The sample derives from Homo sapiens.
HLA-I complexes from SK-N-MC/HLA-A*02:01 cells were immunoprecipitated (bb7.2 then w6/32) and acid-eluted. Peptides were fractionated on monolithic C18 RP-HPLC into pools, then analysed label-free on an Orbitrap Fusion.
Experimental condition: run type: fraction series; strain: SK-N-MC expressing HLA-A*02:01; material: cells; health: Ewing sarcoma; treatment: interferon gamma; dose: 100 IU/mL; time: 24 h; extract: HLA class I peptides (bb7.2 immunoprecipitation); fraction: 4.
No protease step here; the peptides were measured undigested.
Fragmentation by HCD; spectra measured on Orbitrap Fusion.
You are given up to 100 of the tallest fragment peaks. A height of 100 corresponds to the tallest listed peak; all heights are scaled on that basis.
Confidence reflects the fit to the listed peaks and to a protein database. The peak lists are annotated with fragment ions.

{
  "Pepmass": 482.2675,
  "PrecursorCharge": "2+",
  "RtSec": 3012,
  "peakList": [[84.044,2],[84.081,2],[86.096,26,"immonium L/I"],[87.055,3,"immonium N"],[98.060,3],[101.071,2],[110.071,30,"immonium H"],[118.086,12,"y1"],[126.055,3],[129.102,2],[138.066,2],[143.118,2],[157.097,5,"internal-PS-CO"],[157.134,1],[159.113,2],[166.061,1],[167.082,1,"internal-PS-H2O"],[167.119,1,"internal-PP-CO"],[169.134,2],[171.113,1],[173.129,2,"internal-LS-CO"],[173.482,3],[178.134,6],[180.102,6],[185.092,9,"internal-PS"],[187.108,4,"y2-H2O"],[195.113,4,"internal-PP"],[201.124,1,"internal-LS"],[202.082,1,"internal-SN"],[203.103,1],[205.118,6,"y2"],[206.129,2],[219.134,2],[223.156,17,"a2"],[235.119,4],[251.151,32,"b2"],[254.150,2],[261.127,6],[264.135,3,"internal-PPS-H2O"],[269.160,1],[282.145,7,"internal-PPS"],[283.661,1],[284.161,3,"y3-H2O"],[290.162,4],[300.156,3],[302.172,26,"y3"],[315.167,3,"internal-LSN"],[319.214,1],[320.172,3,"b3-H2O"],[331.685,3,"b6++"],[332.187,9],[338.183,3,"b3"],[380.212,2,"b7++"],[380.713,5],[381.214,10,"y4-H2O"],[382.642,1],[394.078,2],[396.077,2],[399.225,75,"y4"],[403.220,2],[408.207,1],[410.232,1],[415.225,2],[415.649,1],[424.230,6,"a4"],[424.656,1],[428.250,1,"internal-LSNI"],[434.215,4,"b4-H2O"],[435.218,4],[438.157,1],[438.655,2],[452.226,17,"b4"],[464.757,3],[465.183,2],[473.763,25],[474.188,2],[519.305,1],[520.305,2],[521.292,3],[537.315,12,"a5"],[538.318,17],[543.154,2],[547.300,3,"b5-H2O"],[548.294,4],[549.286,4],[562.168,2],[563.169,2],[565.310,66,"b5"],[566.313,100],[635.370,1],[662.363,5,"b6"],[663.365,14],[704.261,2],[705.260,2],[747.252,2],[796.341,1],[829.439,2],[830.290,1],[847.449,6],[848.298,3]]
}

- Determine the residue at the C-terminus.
  That is valine (V).

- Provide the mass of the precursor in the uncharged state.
  From (m/z − 1.00728) × 2 we get 962.520 Da.

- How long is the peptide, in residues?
  A total of 9 residues.

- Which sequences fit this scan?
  {"HLSNIPPSV": 0.99}

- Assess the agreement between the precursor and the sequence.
  The theoretical m/z is 482.2665, which gives an error of +2.0 ppm.

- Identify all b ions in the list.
  b2, b3, b4, b5, b6 and b7.